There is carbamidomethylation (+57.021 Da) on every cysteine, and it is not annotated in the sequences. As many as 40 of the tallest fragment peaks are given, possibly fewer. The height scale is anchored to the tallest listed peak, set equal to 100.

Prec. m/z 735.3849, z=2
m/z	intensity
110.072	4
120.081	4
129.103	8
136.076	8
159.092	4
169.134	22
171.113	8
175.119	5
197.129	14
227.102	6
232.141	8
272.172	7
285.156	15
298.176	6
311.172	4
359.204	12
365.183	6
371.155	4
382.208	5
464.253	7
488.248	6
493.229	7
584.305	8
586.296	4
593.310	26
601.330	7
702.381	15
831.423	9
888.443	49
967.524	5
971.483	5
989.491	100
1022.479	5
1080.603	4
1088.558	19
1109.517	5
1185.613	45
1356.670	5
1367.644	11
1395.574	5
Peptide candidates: {"IGNPVTGETLESPR": 0.99}
Modified residues: none
Elemental formula: C62H104N18O23
Protein: Glycine--tRNA ligase 1, mitochondrial (GRS1, P38088)
Protein positions: 215-228
Assignments: 175.119 is y(1), 272.172 is y(2), 359.204 is y(3), 488.248 is y(4), 601.330 is y(5), 702.381 is y(6), 831.423 is y(7), 888.443 is y(8), 989.491 is y(9), 1088.558 is y(10), 1185.613 is y(11), 593.310 is y(11)^2, 1356.670 is y(13), 171.113 is b(2), 285.156 is b(3), 382.208 is b(4), 584.305 is y(5)-NH3, 971.483 is y(9)-H2O, 365.183 is b(4)-NH3, 464.253 is b(5)-NH3, 169.134 is internal PV-CO, 197.129 is internal PV, 298.176 is internal PVT, 311.172 is internal NPV

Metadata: The sample was obtained from Saccharomyces cerevisiae. Experimental condition: material: affinity-purified protein complexes from cell lysate; medium: YPD rich medium; time: grown to OD600 1.0; extract: anti-FLAG or IgG bead affinity purification, on-bead trypsin digest. Proteins were subjected to digestion with trypsin. Fragment spectra were generated by HCD and measured on Q Exactive HF.